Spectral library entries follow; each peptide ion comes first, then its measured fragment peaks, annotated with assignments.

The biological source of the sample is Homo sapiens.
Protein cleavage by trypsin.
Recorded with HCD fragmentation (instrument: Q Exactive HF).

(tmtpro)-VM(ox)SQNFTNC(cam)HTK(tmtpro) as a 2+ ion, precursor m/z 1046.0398
110.0718/5.7 (immonium H), 112.7238/3.2,
179.1699/4.1, 215.3185/5.5,
215.3327/3.3, 230.1709/16.7,
232.1776/3.5, 233.1808/26.2,
305.2149/24.3 (cleaved tag), 376.2884/60.9 (a1),
388.2890/7.1, 404.2835/62.1 (b1),
451.3207/41.7 (y1), 487.3195/11.6 (b2-CH4SO),
551.3195/9.2 (b2), 552.3685/43.7 (y2),
574.3541/6.0 (b3-CH4SO), 611.3527/6.7,
638.3528/5.3 (b3), 671.4153/5.1 (y3-H2O),
689.4278/26.0 (y3), 702.4131/7.8 (b4-CH4SO),
766.4095/3.4 (b4), 816.4589/11.0 (b5-CH4SO),
817.4478/4.7, 849.4587/14.2 (y4),
862.4341/4.5, 880.4528/7.3 (b5),
935.5289/4.6, 946.4783/3.7 (y5-NH3),
963.5112/22.4, 992.0208/4.4,
1005.0342/12.9, 1005.5262/25.1,
1014.0370/100.0 (precursor-CH4SO++), 1027.5184/6.6 (b6),
1037.0325/3.2 (precursor-H2O++), 1037.5261/7.0 (precursor-NH3++),
1064.5554/18.9 (y6), 1128.5685/3.7 (b7),
1178.6173/8.3 (b8-CH4SO), 1211.6262/11.5 (y7),
1242.6198/4.1 (b8), 1325.6572/9.8 (y8),
1338.6440/6.5 (b9-CH4SO), 1436.6964/4.5 (y9-NH3),
1475.6986/5.7 (b10-CH4SO), 1540.7549/10.3 (y10),
1548.7400/3.4, 1594.7667/3.4,
1606.7686/3.9, 1623.7919/14.8 (y11-CH4SO),
1847.9106/3.8, 1848.9170/12.3,
1854.9304/5.5, 1865.9352/21.0,
1866.9303/52.4, 1871.9556/13.5,
1872.9574/24.5, 1912.9064/5.1,
1918.9387/3.3, 1929.9338/6.0,
1930.9274/20.6, 1936.9449/10.2
Certainty: confident